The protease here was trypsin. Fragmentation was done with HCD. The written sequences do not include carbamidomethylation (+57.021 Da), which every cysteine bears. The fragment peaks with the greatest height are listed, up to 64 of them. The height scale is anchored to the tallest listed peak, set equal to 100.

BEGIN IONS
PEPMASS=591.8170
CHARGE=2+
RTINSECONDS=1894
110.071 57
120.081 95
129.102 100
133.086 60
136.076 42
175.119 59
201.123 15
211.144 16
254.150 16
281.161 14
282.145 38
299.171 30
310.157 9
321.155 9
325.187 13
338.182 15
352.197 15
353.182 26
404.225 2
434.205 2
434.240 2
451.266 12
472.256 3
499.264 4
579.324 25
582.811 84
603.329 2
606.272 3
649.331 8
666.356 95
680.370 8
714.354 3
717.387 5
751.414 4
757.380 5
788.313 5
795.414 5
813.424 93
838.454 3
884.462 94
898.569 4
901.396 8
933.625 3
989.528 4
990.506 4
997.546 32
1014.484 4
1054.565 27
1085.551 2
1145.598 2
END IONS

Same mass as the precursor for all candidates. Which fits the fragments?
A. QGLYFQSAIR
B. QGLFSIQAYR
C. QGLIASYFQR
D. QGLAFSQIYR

Candidate D.

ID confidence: confident
Fragment annotation:
- 666.356: y5
- 120.081: imm. F
- 884.462: y7
- 813.424: y6
- 582.811: precursor-H2O++
- 175.119: y1
- 136.076: imm. Y
- 282.145: b3-NH3
- 997.546: y8
- 299.171: b3
- 1054.565: y9
- 353.182: b4-NH3
- 579.324: y4
- 338.182: y2
- 352.197: b4-H2O
- 281.161: b3-H2O
- 451.266: y3
- 321.155: y2-NH3
- 649.331: y5-NH3
- 795.414: y6-H2O
- 990.506: b9-H2O
- 499.264: b5-H2O
- 714.354: b7-H2O
- 434.205: internal-AFSQ
- 434.240: y3-NH3